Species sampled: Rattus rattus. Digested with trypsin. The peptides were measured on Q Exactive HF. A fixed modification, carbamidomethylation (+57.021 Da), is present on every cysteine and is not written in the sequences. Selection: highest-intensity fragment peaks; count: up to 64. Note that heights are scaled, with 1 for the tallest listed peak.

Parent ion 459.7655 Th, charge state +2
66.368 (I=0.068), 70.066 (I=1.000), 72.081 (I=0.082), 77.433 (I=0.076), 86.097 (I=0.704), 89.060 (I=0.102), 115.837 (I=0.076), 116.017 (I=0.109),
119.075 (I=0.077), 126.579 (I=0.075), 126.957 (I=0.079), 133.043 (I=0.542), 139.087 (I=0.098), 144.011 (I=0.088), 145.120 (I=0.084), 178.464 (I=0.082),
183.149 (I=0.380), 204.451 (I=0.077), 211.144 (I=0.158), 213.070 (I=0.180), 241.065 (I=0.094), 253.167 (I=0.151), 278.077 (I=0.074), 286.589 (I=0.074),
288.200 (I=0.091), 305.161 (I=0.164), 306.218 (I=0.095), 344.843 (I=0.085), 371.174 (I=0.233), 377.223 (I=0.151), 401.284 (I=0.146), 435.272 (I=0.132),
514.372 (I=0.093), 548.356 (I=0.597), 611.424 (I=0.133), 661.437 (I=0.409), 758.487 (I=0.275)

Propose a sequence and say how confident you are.
CPILIRF [99%]

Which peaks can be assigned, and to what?
70.07 P immonium
86.10 L/I immonium
133.04 a(1)
183.15 int. PI-CO
211.14 int. PI
305.16 y(2)-NH3
371.17 b(3)
377.22 b(6)^2
435.27 y(3)
548.36 y(4)
661.44 y(5)
758.49 y(6)